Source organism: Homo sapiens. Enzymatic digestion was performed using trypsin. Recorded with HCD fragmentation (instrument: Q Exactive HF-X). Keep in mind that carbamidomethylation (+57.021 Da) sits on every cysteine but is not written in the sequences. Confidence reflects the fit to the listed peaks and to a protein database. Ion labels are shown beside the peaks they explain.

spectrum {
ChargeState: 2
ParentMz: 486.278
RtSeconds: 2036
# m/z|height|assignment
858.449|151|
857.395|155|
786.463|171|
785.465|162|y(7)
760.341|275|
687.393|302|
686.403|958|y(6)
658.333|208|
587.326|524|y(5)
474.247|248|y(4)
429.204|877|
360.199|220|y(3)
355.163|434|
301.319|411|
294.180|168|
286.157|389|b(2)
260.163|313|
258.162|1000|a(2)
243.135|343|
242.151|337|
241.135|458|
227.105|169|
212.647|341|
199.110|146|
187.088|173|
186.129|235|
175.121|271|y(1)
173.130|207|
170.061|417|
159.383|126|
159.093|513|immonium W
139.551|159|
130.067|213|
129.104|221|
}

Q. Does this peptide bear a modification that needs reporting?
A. Nope.

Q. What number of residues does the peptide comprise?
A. Residue count: 8.

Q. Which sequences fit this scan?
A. WVVLNQGR
ID confidence: high

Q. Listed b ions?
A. b2.

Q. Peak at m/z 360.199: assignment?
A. At m/z 360.199 the ion is y(3), which denotes the last 3 residues (QGR), charge 1+.